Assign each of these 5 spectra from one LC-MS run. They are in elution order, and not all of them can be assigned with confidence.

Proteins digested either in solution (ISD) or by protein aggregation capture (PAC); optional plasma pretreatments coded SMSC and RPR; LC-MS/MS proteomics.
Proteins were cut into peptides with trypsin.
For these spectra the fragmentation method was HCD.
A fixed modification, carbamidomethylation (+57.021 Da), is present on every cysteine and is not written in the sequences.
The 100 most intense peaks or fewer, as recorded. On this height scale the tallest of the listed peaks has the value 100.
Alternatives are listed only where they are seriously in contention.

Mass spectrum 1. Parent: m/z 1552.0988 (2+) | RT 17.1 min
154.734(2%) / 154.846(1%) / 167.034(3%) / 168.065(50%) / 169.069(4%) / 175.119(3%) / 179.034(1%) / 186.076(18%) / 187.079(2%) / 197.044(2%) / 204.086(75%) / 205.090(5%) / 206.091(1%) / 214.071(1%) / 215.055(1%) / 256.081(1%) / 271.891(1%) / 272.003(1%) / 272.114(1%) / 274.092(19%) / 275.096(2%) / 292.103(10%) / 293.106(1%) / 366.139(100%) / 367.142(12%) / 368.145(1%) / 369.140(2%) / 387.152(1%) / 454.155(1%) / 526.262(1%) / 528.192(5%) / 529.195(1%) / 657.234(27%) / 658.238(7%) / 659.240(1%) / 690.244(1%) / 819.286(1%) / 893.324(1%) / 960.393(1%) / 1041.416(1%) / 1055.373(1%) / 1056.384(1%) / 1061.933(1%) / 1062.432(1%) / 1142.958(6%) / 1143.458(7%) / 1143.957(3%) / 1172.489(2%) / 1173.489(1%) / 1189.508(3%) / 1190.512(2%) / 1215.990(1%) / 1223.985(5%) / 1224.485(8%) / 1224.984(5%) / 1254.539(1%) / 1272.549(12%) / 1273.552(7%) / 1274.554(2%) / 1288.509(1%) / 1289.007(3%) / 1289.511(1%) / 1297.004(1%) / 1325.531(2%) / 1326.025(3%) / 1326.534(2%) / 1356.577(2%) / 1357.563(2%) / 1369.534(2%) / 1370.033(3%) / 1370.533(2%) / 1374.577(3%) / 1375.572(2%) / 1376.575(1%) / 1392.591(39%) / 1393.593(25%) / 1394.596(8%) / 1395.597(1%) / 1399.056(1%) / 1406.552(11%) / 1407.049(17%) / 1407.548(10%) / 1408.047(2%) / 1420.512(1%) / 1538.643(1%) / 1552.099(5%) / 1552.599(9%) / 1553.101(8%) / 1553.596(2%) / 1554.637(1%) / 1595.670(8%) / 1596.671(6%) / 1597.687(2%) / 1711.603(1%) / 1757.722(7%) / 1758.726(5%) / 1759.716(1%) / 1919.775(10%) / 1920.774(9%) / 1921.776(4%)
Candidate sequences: {"EEQYNSTYR carrying about 1914 Da of N-glycan of unsettled composition": "probable"}
Peak identities: 168.065 (oxonium HexNAc-2H2O) | 169.069 (oxonium HexNAc-2H2O iso1) | 175.119 (y(1)) | 186.076 (oxonium HexNAc-H2O) | 187.079 (oxonium HexNAc-H2O iso1) | 204.086 (oxonium HexNAc) | 205.090 (oxonium HexNAc iso1) | 206.091 (oxonium HexNAc iso2) | 274.092 (oxonium NeuAc-H2O) | 275.096 (oxonium NeuAc-H2O iso1) | 292.103 (oxonium NeuAc) | 293.106 (oxonium NeuAc iso1) | 366.139 (oxonium HexHexNAc) | 367.142 (oxonium HexHexNAc iso1) | 368.145 (oxonium HexHexNAc iso2) | 369.140 (b(3)-H2O) | 387.152 (b(3)) | 526.262 (y(4)) | 528.192 (oxonium Hex2HexNAc) | 529.195 (oxonium Hex2HexNAc iso1) | 657.234 (oxonium HexHexNAcNeuAc) | 658.238 (oxonium HexHexNAcNeuAc iso1) | 659.240 (oxonium HexHexNAcNeuAc iso2) | 960.393 (Y4++) | 1189.508 (Y0) | 1190.512 (Y0 iso1) | 1392.591 (Y1) | 1393.593 (Y1 iso1) | 1394.596 (Y1 iso2) | 1395.597 (Y1 iso3) | 1552.099 (precursor++) | 1552.599 (precursor++ iso1) | 1553.101 (precursor++ iso2) | 1553.596 (precursor++ iso3) | 1595.670 (Y2) | 1596.671 (Y2 iso1) | 1597.687 (Y2 iso2) | 1757.722 (Y3) | 1758.726 (Y3 iso1) | 1759.716 (Y3 iso2) | 1919.775 (Y4) | 1920.774 (Y4 iso1) | 1921.776 (Y4 iso2)

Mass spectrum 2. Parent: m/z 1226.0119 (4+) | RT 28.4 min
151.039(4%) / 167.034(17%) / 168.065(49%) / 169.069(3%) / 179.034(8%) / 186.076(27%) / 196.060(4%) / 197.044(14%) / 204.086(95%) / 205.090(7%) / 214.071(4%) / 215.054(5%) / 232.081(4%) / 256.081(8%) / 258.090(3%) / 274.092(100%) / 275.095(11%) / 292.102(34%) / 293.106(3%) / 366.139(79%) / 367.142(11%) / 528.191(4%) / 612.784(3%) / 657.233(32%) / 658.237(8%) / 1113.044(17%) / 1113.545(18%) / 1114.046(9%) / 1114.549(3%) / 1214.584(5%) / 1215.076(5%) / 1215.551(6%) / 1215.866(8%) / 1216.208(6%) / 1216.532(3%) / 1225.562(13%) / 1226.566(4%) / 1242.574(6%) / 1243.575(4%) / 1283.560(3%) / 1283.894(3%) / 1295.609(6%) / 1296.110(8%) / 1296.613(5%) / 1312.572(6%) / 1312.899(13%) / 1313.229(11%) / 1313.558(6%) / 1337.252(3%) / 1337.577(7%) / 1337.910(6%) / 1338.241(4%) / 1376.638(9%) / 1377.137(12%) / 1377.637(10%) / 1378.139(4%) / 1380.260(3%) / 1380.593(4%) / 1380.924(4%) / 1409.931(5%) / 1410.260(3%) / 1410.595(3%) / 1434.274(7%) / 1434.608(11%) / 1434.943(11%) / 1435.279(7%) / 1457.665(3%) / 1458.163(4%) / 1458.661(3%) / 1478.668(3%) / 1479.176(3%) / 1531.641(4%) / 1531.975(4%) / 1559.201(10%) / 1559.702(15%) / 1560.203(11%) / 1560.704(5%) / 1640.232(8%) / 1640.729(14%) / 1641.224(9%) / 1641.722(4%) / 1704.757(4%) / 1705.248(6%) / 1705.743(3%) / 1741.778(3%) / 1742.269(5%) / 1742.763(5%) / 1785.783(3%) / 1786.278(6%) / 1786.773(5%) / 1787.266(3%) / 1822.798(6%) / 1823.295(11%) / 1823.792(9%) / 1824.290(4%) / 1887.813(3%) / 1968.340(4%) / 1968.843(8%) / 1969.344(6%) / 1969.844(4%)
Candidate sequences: {"ELHHLQEQNVSNAFLDK carrying about 2879 Da of N-glycan of unsettled composition": "probable"}
Peak identities: 168.065 (oxonium HexNAc-2H2O) | 169.069 (oxonium HexNAc-2H2O iso1) | 186.076 (oxonium HexNAc-H2O) | 204.086 (oxonium HexNAc) | 205.090 (oxonium HexNAc iso1) | 274.092 (oxonium NeuAc-H2O) | 275.095 (oxonium NeuAc-H2O iso1) | 292.102 (oxonium NeuAc) | 293.106 (oxonium NeuAc iso1) | 366.139 (oxonium HexHexNAc) | 367.142 (oxonium HexHexNAc iso1) | 528.191 (oxonium Hex2HexNAc) | 657.233 (oxonium HexHexNAcNeuAc) | 658.237 (oxonium HexHexNAcNeuAc iso1) | 1113.044 (Y1++) | 1113.545 (Y1++ iso1) | 1114.046 (Y1++ iso2) | 1114.549 (Y1++ iso3) | 1214.584 (Y2++) | 1215.076 (Y2++ iso1) | 1295.609 (Y3++) | 1296.110 (Y3++ iso1) | 1296.613 (Y3++ iso2) | 1376.638 (Y4++) | 1377.137 (Y4++ iso1) | 1377.637 (Y4++ iso2) | 1378.139 (Y4++ iso3) | 1457.665 (Y5++) | 1458.163 (Y5++ iso1) | 1458.661 (Y5++ iso2)

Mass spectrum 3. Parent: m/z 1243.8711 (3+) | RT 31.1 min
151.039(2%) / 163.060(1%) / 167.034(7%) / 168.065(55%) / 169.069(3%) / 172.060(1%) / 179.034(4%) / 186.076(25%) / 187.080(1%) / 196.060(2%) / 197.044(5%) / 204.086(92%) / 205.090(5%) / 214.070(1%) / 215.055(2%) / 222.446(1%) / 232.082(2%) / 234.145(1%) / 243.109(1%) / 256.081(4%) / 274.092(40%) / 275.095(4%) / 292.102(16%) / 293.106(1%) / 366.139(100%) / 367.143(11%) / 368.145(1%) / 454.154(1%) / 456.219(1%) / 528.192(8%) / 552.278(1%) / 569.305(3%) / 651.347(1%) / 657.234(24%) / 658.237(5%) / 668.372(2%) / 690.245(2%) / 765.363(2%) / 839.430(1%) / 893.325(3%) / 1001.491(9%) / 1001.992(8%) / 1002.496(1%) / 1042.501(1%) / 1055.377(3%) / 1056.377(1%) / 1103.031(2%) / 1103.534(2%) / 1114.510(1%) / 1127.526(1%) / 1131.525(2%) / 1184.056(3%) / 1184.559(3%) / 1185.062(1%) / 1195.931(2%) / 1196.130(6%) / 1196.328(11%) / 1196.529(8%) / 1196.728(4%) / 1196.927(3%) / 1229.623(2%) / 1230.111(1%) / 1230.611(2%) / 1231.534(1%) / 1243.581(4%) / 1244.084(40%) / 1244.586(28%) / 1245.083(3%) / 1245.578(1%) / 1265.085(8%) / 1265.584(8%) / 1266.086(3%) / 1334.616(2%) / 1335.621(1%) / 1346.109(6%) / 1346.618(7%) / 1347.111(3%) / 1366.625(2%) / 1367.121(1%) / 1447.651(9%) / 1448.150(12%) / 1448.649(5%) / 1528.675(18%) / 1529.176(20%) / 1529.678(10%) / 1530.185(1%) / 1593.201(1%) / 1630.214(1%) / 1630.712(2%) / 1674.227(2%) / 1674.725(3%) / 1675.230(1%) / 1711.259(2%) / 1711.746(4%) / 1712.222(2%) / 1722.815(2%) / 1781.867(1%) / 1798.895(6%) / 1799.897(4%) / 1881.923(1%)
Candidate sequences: {"VNQNLVYESGSLNFSK, glycosylated (about 1931 Da of glycan, composition uncertain)": "probable"}
Peak identities: 168.065 (oxonium HexNAc-2H2O) | 169.069 (oxonium HexNAc-2H2O iso1) | 186.076 (oxonium HexNAc-H2O) | 187.080 (oxonium HexNAc-H2O iso1) | 204.086 (oxonium HexNAc) | 205.090 (oxonium HexNAc iso1) | 234.145 (y(2)) | 243.109 (int. NQ) | 366.139 (oxonium HexHexNAc) | 367.143 (oxonium HexHexNAc iso1) | 368.145 (oxonium HexHexNAc iso2) | 456.219 (b(4)) | 528.192 (oxonium Hex2HexNAc) | 552.278 (b(5)-NH3) | 569.305 (b(5)) | 651.347 (b(6)-NH3) | 668.372 (b(6)) | 839.430 (y(8)) | 1001.491 (Y1++) | 1001.992 (Y1++ iso1) | 1002.496 (Y1++ iso2) | 1103.031 (Y2++) | 1103.534 (Y2++ iso1) | 1114.510 (y(10)-NH3) | 1131.525 (y(10)) | 1184.056 (Y3++) | 1184.559 (Y3++ iso1) | 1185.062 (Y3++ iso2) | 1265.085 (Y4++) | 1265.584 (Y4++ iso1) | 1266.086 (Y4++ iso2) | 1346.109 (Y5++) | 1346.618 (Y5++ iso1) | 1347.111 (Y5++ iso2) | 1798.895 (Y0) | 1799.897 (Y0 iso1)

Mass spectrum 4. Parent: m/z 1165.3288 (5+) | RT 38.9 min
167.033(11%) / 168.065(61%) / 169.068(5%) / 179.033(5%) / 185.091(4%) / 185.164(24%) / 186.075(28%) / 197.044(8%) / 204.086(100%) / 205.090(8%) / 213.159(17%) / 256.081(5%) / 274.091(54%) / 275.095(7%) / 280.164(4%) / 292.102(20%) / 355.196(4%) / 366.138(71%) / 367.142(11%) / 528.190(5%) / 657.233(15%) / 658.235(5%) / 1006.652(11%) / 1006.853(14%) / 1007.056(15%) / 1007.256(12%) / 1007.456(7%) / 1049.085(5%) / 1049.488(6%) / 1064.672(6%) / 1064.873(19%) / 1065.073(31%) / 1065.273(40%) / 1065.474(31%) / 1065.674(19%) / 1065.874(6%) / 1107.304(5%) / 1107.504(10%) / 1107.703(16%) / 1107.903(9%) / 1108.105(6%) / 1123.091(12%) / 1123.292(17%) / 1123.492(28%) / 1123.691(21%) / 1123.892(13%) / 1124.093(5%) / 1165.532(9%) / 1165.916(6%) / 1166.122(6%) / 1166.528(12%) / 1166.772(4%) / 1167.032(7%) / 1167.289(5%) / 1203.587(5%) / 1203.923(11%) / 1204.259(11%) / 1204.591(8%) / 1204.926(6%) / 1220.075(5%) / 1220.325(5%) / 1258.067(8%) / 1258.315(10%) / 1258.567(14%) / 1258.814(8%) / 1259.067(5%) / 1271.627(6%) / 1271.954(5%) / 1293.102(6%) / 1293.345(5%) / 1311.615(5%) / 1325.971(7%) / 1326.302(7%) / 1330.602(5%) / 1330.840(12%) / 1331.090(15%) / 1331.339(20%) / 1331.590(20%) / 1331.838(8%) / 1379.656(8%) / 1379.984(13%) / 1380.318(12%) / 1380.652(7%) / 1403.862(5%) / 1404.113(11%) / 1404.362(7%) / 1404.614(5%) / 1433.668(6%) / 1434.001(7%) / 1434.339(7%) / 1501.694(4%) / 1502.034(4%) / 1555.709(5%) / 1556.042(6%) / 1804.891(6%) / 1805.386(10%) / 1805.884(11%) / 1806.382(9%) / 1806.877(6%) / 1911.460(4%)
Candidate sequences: no confident match

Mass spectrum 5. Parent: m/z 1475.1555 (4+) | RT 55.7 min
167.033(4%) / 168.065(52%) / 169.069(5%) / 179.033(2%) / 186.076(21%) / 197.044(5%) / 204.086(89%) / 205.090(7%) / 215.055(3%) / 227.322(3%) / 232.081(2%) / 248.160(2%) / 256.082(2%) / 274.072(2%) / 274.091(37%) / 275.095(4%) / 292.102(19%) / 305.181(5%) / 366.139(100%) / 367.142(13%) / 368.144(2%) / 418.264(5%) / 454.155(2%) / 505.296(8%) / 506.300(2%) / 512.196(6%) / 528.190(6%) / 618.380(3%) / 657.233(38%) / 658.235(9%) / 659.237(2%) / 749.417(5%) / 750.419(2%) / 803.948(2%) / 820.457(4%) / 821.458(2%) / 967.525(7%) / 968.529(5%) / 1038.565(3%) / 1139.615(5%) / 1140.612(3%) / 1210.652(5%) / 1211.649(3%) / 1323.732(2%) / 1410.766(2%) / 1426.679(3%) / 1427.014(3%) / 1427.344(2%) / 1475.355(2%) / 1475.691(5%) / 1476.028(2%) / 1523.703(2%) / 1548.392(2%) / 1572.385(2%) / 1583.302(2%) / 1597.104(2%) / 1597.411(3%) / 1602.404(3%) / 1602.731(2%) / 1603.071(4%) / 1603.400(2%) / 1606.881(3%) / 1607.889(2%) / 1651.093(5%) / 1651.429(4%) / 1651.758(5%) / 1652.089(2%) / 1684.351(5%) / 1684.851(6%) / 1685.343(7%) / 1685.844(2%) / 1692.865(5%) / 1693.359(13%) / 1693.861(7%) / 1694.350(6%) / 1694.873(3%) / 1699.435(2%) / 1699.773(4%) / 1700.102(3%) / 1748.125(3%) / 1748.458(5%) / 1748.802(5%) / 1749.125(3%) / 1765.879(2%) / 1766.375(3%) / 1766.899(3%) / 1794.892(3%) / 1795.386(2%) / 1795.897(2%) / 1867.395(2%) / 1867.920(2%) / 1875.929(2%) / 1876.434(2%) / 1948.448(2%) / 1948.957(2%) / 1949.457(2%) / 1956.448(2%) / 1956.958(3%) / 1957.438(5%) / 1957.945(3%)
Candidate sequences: {"QLAHQSN(+2715.96)STNIFFSPVSIATAFAMLSLGTK": "probable"}
Chemical formula: C247H394N44O118S; Precursor mass error: +0.4 ppm; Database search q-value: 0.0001; Order not fixed by the main ion series: Q1-S14, P15-V16, T29-K30
Peak identities: 168.065 (oxonium HexNAc-2H2O) | 169.069 (oxonium HexNAc-2H2O iso1) | 186.076 (oxonium HexNAc-H2O) | 204.086 (oxonium HexNAc) | 205.090 (oxonium HexNAc iso1) | 248.160 (y(2)) | 274.091 (oxonium NeuAc-H2O) | 275.095 (oxonium NeuAc-H2O iso1) | 292.102 (oxonium NeuAc) | 305.181 (y(3)) | 366.139 (oxonium HexHexNAc) | 367.142 (oxonium HexHexNAc iso1) | 368.144 (oxonium HexHexNAc iso2) | 418.264 (y(4)) | 505.296 (y(5)) | 506.300 (y(5) iso1) | 512.196 (oxonium HexHexNAcFuc) | 528.190 (oxonium Hex2HexNAc) | 618.380 (y(6)) | 657.233 (oxonium HexHexNAcNeuAc) | 658.235 (oxonium HexHexNAcNeuAc iso1) | 659.237 (oxonium HexHexNAcNeuAc iso2) | 749.417 (y(7)) | 750.419 (y(7) iso1) | 803.948 (y(16)++) | 820.457 (y(8)) | 821.458 (y(8) iso1) | 967.525 (y(9)) | 968.529 (y(9) iso1) | 1038.565 (y(10)) | 1139.615 (y(11)) | 1140.612 (y(11) iso1) | 1210.652 (y(12)) | 1211.649 (y(12) iso1) | 1323.732 (y(13)) | 1410.766 (y(14)) | 1606.881 (y(16)) | 1607.889 (y(16) iso1) | 1692.865 (Y1++) | 1693.359 (Y1++ iso1) | 1693.861 (Y1++ iso2) | 1694.350 (Y1++ iso3) | 1765.879 (Y1+Fuc++) | 1766.375 (Y1+Fuc++ iso1) | 1956.448 (Y4++) | 1956.958 (Y4++ iso1)